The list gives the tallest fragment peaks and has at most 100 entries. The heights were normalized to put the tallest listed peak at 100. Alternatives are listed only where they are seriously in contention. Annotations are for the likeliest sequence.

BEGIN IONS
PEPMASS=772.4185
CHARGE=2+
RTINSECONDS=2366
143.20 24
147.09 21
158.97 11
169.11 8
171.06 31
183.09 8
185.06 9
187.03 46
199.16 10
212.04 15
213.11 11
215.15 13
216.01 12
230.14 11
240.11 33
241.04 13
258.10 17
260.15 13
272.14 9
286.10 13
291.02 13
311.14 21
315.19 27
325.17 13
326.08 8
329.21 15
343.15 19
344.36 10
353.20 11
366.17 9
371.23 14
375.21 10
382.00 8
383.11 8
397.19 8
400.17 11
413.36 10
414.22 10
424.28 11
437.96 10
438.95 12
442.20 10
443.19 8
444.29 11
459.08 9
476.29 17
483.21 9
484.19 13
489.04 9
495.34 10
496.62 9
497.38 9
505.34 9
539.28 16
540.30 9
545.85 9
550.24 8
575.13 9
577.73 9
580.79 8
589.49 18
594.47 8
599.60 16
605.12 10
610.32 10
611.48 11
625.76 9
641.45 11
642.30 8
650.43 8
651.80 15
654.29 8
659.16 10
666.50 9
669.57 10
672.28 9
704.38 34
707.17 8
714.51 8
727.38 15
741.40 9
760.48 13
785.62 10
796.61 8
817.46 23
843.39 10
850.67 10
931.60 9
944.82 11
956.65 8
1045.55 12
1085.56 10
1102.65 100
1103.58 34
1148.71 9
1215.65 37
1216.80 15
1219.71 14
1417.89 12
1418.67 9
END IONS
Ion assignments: y1 +K (147.09); y2 +I (260.15); y3 +D (375.21); y4 +T (476.29); y5 +L (589.49); y6 +D (704.38); y7 +I (817.46); y8 +N (931.60); y9 +N (1045.55); y10 +G (1102.65); y11 +L (1215.65); b2 +VA (171.06); b3 +S (258.10); b4 +A (329.21); b5 +L (442.20); b8 +GNN (727.38); y10-NH3 (1085.56); b3-H2O (240.11); b4-H2O (311.14); b5-H2O (424.28); a2 (143.20); a3 (230.14); y10+i (1103.58); y11+i (1216.80)
Top candidate: VASALGNNIDLTDIK
Match probability: 99%
Mods: none
Formula: C66H114N18O24
Calculated monoisotopic mass: 1542.8253 Da
Precursor mass error: -1.9 ppm
Cleavages seen: 13 of 14
Protein: Beta-xylanase (Ccel_2319, B8I5B9)
Position in protein: 1179-1193
Precursor neutral mass: 1542.822 Da
Order taken from the database: V1-A2

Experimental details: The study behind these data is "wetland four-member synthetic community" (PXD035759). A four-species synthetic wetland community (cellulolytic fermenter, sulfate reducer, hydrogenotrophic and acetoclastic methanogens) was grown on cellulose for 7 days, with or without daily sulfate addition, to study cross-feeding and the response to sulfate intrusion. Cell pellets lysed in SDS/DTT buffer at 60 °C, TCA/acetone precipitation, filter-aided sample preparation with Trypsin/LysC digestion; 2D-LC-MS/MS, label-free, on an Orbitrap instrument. Conditions of this sample: organism: Ruminiclostridium cellulolyticum + Desulfovibrio vulgaris + Methanospirillum hungatei + Methanosaeta concilii; strain: H10 + Hildenborough + JF-1 + GP6; material: cells (quad-culture cell pellet); medium: modified VM medium with 10 g/L cellulose. Peptides were produced with trypsin as the protease. MS/MS on LTQ Orbitrap Elite, fragmentation by HCD. MS2 resolution: low (0.5 m/z tolerance).